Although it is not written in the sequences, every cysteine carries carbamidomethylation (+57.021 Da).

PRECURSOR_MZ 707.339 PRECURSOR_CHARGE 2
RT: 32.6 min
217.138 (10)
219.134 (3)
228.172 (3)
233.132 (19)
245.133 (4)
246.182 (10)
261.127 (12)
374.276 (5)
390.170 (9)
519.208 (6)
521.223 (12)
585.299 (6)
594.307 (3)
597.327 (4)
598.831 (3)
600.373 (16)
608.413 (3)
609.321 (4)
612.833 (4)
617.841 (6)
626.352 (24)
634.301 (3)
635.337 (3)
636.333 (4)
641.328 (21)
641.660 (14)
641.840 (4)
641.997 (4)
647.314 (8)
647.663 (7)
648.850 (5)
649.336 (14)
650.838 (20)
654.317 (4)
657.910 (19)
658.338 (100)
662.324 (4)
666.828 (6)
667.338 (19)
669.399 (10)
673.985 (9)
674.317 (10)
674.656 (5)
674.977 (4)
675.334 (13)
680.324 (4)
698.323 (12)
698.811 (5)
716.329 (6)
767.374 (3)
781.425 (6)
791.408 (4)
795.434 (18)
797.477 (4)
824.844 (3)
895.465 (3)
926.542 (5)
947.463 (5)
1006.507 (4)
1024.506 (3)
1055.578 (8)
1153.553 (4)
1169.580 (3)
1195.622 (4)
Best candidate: M[+15.9949]LEEKS[+79.9663]PEKVK
Confidence in the match: almost certain, 99%
Mods: oxidation on M1 and phosphorylation on S6
Molecular formula: C57H101N14O23PS
Share of listed intensity explained: 24%
From protein: Microtubule-associated protein 1A (MAP1A, P78559)
Protein positions: 1595-1605
Precursor neutral mass: 1412.663 Da
Order taken from the database: M1-L2, P7-E8, V10-K11
Peak labels:
m/z 233.132: a2+
m/z 600.373: y5+
m/z 261.127: b2+
m/z 246.182: y2+
m/z 669.399: y6-H3PO4+
m/z 390.170: b3+
m/z 1055.578: y9-H3PO4+
m/z 647.314: b5+
m/z 585.299: b10-H3PO4++
m/z 716.329: b6-H3PO4+
m/z 519.208: b4+
m/z 374.276: y3+
m/z 1006.507: y8-H2O+
m/z 1153.553: y9+
m/z 767.374: y6+
m/z 1024.506: y8+
m/z 1169.580: b10-H3PO4+
m/z 895.465: y7+
m/z 228.172: y2-H2O+

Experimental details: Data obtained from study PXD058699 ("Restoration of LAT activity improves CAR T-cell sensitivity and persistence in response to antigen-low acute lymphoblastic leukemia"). Species sampled: Homo sapiens. Sample conditions: strain: Jurkat (CD22BBz CAR clone) co-incubated with NALM6; material: cells; time: 15 min co-incubation; extract: phosphopeptides (TiO2 and Fe-NTA enrichment); fraction: high pH fraction 11. Digest: trypsin. Run on Q Exactive HF-X, fragmented with HCD.